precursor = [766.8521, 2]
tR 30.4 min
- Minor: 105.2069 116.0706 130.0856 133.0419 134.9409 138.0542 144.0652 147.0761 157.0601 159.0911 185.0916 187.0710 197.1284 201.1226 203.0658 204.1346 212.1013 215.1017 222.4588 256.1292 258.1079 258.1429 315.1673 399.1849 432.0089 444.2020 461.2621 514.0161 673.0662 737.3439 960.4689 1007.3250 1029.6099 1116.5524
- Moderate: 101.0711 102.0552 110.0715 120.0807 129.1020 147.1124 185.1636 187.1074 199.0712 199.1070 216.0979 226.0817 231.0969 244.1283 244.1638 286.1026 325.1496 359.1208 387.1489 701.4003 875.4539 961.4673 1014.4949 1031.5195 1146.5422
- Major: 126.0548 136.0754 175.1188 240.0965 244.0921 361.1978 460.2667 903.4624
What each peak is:
- Q immonium, 101.07
- E immonium, 102.06
- a1, 116.07
- b1, 144.07
- W immonium, 159.09
- y1, 175.12
- b2-H2O, 240.10
- b2, 258.11
- internal NED, 359.12
- y2, 361.20
- b3, 387.15
- y3, 460.27
- y5, 701.40
- y7, 903.46
- y8-NH3, 1014.49
- y8, 1031.52
- y9, 1146.54
Hits:
  (+42.01)-TNEDQSDQLVWR (99%)
Elemental formula: C64H97N19O25
Precursor error: -0.4 ppm
Intensity explained: 41%
Organism: Homo sapiens
Precursor neutral mass: 1531.690 Da
Stretches of unproven order: S6-D7, Q8-L9

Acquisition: Derived from Homo sapiens. Sample conditions: run type: fraction series; material: post-mortem brain tissue; clinical group: dementia; fraction: ERLIC fraction 17. Digestion enzyme: trypsin. The experiment used HCD for fragmentation.